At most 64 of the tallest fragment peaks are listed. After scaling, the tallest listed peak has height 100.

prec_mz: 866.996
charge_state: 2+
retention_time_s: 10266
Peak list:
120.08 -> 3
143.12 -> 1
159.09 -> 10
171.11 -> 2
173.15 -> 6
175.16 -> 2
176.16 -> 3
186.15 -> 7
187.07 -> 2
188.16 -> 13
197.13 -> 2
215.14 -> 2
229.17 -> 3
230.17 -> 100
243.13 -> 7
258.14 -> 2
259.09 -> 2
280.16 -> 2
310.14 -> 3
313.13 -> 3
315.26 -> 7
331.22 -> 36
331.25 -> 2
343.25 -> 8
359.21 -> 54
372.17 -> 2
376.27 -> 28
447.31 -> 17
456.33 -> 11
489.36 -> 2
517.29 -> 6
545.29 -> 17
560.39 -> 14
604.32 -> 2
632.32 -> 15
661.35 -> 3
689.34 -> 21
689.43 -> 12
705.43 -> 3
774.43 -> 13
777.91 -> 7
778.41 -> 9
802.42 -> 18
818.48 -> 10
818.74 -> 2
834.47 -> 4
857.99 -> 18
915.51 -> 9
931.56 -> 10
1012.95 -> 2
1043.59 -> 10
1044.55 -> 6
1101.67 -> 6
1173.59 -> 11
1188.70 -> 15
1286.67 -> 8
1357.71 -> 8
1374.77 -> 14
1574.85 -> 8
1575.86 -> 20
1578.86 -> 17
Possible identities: {"(+229.16)-EWSGLLEELAK(+229.16)": "99%"}
Formula: C74[13C]8H131N15[15N]2O23; Monoisotopic mass: 1731.9813 Da; Explained intensity: 76%; Backbone bonds with an ion: 10 of 10; Protein: ATP-dependent 6-phosphofructokinase, platelet type (Pfkp, P47860); Location: 140-150; Precursor neutral mass: 1731.977 Da
Explained peaks: y1 = 376.27; y2 = 447.31; y3 = 560.39; y4 = 689.43; y5 = 818.48; y6 = 931.56; y8 = 1101.67; y9 = 1188.70; y10 = 1374.77; b1 = 359.21; b2 = 545.29; b3 = 632.32; b4 = 689.34; b5 = 802.42; b6 = 915.51; b7 = 1044.55; b8 = 1173.59; b9 = 1286.67; b10 = 1357.71; a1 = 331.22; a2 = 517.29; a3 = 604.32; a4 = 661.35; a5 = 774.43; precursor-18^2 = 857.99; GL-28 internal = 143.12; GL internal = 171.11; LE-28 internal = 215.14; LE internal = 243.13; SGL internal = 258.14; EE internal = 259.09; LEE internal = 372.17; W immonium = 159.09; cleaved tag = 230.17

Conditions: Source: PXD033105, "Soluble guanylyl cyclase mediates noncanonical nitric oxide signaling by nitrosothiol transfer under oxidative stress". The study's record names Mus musculus and Rattus norvegicus. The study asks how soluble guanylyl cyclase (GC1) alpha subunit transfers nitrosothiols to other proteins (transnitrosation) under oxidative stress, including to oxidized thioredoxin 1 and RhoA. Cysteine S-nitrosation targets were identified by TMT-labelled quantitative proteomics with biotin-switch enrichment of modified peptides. The digesting enzyme was trypsin. Mass spectrometer used: Q Exactive HF.